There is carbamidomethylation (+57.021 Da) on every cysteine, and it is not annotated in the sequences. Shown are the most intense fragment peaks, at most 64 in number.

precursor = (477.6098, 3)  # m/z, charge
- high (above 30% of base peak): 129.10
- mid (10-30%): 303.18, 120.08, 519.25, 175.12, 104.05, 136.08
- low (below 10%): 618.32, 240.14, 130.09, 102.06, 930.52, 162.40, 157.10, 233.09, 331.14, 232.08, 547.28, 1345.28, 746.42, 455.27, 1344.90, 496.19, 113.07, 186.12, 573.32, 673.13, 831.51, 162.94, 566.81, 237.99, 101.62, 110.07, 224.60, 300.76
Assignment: LKVCALKVTDGAR
Match confidence: 98%
Alternatives: none
Elemental formula: C61H111N19O18S
Precursor error: +0.0 ppm
Bonds covered: 6 of 12
Observed mass: 1429.808 Da
Order taken from the database: L1-C4, A5-L6, T9-D10, G11-A12
Explained peaks: 175.12 -> y1, 303.18 -> y3, 519.25 -> y5, 618.32 -> y6, 746.42 -> y7, 930.52 -> y9, 331.14 -> internal VCA

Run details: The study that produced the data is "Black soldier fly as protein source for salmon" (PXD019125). Sample source (organism): Salmo salar. Sample details: material: skin mucus; time: 7 weeks of feeding. The sample was digested using trypsin. Spectra were recorded on Q Exactive using HCD fragmentation.